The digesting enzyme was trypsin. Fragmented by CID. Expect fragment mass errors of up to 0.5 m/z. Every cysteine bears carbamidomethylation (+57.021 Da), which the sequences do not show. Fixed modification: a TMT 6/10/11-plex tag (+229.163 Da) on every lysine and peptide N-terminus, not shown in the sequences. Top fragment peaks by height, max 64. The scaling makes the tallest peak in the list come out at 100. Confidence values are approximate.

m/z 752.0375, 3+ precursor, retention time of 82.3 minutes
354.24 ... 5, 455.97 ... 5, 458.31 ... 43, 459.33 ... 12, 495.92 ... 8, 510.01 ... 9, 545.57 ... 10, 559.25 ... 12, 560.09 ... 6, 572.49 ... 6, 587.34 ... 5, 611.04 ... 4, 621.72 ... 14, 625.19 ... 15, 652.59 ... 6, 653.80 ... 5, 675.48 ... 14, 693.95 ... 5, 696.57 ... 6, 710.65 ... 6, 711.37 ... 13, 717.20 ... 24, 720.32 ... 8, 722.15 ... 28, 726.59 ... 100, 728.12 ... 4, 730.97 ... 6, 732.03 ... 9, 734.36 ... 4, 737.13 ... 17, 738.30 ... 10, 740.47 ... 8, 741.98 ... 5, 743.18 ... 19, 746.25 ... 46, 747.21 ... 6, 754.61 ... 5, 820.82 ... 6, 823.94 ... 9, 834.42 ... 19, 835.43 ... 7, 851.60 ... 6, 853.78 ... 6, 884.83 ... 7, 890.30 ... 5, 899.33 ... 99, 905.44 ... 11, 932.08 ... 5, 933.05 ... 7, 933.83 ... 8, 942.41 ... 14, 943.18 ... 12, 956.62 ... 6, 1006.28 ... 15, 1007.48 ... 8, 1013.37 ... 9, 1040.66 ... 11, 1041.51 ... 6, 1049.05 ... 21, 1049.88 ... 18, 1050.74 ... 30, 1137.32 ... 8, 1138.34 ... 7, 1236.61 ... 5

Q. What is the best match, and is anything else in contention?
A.
1) LDRPCFVMTASCESPVR [secure]

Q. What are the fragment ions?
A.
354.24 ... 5 [y3-NH3], 455.97 ... 5 [?], 458.31 ... 43 [y4 or b2], 459.33 ... 12 [?], 495.92 ... 8 [?], 510.01 ... 9 [b6++], 545.57 ... 10 [?], 559.25 ... 12 [b7++], 560.09 ... 6 [?], 572.49 ... 6 [?], 587.34 ... 5 [y5], 611.04 ... 4 [?], 621.72 ... 14 [?], 625.19 ... 15 [b8++], 652.59 ... 6 [?], 653.80 ... 5 [?], 675.48 ... 14 [b9++], 693.95 ... 5 [?], 696.57 ... 6 [?], 710.65 ... 6 [?], 711.37 ... 13 [?], 717.20 ... 24 [?], 720.32 ... 8 [?], 722.15 ... 28 [?], 726.59 ... 100 [?], 728.12 ... 4 [?], 730.97 ... 6 [?], 732.03 ... 9 [?], 734.36 ... 4 [?], 737.13 ... 17 [?], 738.30 ... 10 [?], 740.47 ... 8 [?], 741.98 ... 5 [?], 743.18 ... 19 [?], 746.25 ... 46 [parent-H2O+++], 747.21 ... 6 [?], 754.61 ... 5 [b11++], 820.82 ... 6 [y14++], 823.94 ... 9 [?], 834.42 ... 19 [y7], 835.43 ... 7 [y7 13C], 851.60 ... 6 [?], 853.78 ... 6 [?], 884.83 ... 7 [?], 890.30 ... 5 [?], 899.33 ... 99 [y15++ or b13++], 905.44 ... 11 [y8], 932.08 ... 5 [?], 933.05 ... 7 [?], 933.83 ... 8 [?], 942.41 ... 14 [b14++], 943.18 ... 12 [?], 956.62 ... 6 [y16++], 1006.28 ... 15 [?], 1007.48 ... 8 [?], 1013.37 ... 9 [?], 1040.66 ... 11 [b16++], 1041.51 ... 6 [?], 1049.05 ... 21 [?], 1049.88 ... 18 [?], 1050.74 ... 30 [?], 1137.32 ... 8 [?], 1138.34 ... 7 [?], 1236.61 ... 5 [y11]

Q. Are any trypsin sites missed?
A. There are none.

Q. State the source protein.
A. Trafficking protein particle complex subunit 14 (Trappc14, Q3UTZ3), residues 365 to 381.

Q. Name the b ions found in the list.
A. b6, b7, b8, b9, b11, b14 and b16.

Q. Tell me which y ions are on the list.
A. y5, y7, y8, y11, y14 and y16.